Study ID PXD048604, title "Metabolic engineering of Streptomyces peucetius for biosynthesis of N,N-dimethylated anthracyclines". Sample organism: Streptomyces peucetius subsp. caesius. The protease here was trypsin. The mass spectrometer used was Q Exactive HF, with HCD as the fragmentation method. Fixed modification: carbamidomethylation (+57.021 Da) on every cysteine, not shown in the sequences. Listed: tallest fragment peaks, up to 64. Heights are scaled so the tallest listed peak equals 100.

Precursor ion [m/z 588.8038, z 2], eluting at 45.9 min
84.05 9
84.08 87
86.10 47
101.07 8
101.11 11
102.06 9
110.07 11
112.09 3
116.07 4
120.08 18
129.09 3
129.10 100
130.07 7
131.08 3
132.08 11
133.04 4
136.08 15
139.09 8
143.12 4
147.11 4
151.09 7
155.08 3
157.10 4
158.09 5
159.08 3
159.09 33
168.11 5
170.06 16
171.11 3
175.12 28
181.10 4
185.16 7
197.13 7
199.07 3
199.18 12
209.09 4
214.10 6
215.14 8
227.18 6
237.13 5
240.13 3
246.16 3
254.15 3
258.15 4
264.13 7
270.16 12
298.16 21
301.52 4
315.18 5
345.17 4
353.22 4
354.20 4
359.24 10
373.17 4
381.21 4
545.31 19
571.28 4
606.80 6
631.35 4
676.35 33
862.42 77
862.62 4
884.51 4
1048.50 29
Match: KWWMGELAR (high)
Modified residues: none
Chemical formula: C55H81N15O12S
Calculated mass: 1175.5910 Da
Precursor error: +1.8 ppm
Bonds covered: 8 of 8
Protein match: Aspartyl/glutamyl-tRNA(Asn/Gln) amidotransferase subunit B (gatB, A0ABY6ICH0)
Measured neutral mass: 1175.593 Da
Annotation: {"84.05": "imm(E-H2O)", "84.08": "imm(K-NH3)", "86.10": "imm(L/I)", "101.11": "a1", "102.06": "imm(E)", "112.09": "imm(R-NH3)", "158.09": "y1-NH3", "159.09": "imm(W)", "175.12": "y1", "246.16": "y2", "298.16": "b2-NH3", "315.18": "b2", "345.17": "b5(2+)", "359.24": "y3", "373.17": "internal-WW", "545.31": "y5", "676.35": "y6", "862.42": "y7", "1048.50": "y8"}